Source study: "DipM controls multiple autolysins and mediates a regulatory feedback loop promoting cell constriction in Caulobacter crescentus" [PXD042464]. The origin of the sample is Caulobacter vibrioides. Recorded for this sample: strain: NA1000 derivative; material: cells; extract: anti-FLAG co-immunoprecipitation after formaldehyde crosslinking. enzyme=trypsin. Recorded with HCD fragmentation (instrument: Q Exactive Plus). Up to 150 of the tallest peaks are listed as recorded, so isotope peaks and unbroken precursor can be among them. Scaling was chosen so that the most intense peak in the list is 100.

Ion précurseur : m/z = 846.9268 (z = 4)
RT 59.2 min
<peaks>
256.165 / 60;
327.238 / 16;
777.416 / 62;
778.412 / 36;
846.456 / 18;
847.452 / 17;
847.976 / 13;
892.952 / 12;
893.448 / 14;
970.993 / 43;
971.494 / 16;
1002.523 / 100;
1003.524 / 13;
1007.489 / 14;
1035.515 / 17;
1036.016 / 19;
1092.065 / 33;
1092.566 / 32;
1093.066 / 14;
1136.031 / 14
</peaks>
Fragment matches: 777.416 y7, 1002.523 y9, 1007.489 b16++, 778.412 y7 13C, 1003.524 y9 13C
Leading candidate: WIEENKLAEGHPYWPYAANLPQPEFGSLK
Confidence: 0.60
Measured neutral mass: 3383.678 Da